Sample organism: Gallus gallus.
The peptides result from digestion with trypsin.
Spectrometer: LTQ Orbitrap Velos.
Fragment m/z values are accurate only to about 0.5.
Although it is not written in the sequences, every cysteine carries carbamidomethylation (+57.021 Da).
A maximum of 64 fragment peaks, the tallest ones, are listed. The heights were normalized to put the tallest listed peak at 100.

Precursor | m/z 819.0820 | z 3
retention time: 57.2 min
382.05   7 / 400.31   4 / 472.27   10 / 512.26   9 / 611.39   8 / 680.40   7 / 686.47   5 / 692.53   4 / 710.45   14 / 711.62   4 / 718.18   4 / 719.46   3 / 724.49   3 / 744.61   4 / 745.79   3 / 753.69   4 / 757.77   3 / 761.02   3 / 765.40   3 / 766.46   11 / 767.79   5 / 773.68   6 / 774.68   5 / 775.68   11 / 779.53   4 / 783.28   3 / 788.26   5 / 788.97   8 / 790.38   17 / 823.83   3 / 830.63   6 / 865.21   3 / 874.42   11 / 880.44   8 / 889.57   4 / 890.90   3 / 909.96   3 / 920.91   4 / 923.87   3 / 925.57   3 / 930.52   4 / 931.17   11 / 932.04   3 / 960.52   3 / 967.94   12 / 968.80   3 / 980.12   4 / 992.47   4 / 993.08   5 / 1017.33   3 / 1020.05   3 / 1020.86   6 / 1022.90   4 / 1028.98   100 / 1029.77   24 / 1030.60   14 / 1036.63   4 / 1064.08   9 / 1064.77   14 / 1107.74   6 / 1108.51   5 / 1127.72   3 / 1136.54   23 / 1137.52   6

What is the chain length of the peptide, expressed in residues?
Residue count: 23.

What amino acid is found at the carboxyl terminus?
Arginine (R).

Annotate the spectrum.
ion	m/z
b5	400.31
y4	472.27
y12^2+	692.53
y22^3+	790.38
y14^2+	830.63
y16^2+	930.52
y17^2+	980.12
y18^2+	1028.98
y19^2+	1064.08
y20^2+	1107.74
y21^2+	1136.54

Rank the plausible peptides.
1) SPGSAPVTVIYNNNNRPSDIPSR: 0.99

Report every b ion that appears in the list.
b5.

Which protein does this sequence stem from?
Ig-like domain-containing protein (A0A8V0ZZH6), residues 85 to 107.

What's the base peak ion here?
The identity of the m/z 1028.98 peak is y18^2+: the last 18 residues (PVTVIYNNNNRPSDIPSR), charge 2+.